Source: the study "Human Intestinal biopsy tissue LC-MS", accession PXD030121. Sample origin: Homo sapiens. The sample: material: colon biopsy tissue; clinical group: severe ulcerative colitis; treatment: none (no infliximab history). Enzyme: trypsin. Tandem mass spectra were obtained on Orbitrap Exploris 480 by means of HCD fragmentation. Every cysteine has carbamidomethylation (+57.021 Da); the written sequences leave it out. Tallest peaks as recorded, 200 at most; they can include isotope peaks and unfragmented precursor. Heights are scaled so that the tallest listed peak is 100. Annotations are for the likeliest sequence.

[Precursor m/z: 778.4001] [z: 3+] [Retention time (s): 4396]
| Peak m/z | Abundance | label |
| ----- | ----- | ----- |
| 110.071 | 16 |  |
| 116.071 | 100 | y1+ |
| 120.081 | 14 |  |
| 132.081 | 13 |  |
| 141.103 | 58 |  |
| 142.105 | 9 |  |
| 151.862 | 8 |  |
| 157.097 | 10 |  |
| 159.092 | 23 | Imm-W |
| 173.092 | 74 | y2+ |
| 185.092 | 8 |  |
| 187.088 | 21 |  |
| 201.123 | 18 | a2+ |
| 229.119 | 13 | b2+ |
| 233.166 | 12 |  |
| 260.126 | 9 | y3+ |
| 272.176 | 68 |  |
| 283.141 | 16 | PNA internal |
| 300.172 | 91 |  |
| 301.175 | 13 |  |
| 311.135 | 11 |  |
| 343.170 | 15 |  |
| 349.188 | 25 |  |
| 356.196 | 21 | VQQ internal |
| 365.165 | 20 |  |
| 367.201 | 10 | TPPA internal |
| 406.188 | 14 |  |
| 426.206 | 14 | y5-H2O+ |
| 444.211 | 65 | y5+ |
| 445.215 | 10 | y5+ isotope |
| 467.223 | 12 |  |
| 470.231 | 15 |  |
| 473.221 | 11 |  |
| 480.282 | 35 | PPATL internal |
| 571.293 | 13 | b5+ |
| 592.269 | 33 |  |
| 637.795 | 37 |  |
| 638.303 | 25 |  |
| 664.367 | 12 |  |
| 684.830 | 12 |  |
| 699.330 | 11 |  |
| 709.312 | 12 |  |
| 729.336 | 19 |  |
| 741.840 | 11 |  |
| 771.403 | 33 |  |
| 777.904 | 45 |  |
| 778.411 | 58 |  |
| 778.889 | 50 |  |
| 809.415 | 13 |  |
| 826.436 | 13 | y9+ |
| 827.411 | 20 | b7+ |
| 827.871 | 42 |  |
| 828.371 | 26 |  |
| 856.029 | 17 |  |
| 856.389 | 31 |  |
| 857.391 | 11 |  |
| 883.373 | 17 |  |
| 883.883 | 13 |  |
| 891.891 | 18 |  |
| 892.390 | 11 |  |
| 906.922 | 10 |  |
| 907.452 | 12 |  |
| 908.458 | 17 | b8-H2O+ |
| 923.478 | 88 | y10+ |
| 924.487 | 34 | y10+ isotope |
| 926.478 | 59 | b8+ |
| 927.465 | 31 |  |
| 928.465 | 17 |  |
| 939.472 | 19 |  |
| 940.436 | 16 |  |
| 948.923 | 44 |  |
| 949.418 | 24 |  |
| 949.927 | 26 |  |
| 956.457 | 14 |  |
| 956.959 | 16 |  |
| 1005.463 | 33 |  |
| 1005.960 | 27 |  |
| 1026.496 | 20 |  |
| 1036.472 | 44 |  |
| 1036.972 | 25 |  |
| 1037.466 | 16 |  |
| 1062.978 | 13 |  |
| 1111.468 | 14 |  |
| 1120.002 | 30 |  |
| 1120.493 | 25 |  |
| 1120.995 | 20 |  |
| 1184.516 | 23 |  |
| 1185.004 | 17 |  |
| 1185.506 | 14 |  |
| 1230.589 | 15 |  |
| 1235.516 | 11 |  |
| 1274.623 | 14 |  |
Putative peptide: EVGWVQQVPNATTPPATLPSSGP
Estimated confidence: high, 90%
Elemental formula: C104H161N27O34; Monoisotopic mass: 2332.1699 Da; Bond coverage: 10 of 22; Protein match: Cytoglobin (CYGB, Q8WWM9); Protein positions: 168-190; Taxon: Homo sapiens; Residues whose order the peaks leave open: E1-V2, G3-V5, P9-T13, P15-L18, P19-S20
Likely co-fragmented peptide: LWLDNTENDLNQGDDHGFSPLHWACR, charge 4, m/z 778.35; its peaks: 300.172 is b2+, 406.188 is y3+, 592.269 is y4+, 939.472 is y7+, 1026.496 is y8+, 1230.589 is y10+